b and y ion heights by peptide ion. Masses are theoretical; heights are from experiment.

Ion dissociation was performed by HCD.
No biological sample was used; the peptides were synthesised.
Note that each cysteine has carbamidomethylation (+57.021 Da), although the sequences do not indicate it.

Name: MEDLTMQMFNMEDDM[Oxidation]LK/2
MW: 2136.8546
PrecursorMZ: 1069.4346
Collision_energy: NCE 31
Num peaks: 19
147.113 5 y1
261.090 32 b2
376.117 100 b3
407.232 5 y3
489.201 15 b4
522.259 16 y4
590.249 17 b5
637.286 19 y5
721.290 7 b6
766.329 17 y6
849.348 6 b7
897.369 18 y7
980.389 6 b8
1011.412 44 y8
1158.481 43 y9
1289.521 38 y10
1417.580 20 y11
1548.620 18 y12
1649.668 11 y13

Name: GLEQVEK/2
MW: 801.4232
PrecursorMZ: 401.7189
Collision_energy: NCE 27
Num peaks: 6
147.113 47 y1
171.113 48 b2
276.155 23 y2
375.224 30 y3
503.282 24 y4
632.325 100 y5

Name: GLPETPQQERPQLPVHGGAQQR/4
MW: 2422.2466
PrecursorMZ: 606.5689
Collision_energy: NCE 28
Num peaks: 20
171.113 15 b2
175.119 3 y1
268.166 2 b3
377.191 15 y7++
475.252 6 y9++
498.256 3 b5
559.295 6 y5
610.322 3 y16+++
616.316 15 y6
617.315 5 b11++
642.673 69 y17+++
644.349 4 y12++
676.356 80 y18+++
681.344 6 b12++
719.370 23 y19+++
723.367 3 b7
751.721 100 y20+++
753.375 5 y7
963.506 9 y17++
1014.030 3 y18++

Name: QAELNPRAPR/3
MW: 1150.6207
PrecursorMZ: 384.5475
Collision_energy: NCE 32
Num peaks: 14
172.108 5 y3++
175.119 20 y1
200.103 1 b2
250.159 2 y4++
272.172 8 y2
298.685 63 y5++
343.209 20 y3
355.706 57 y6++
412.248 89 y7++
476.770 100 y8++
489.262 4 b9++
512.288 41 y9++
596.363 2 y5
710.406 1 y6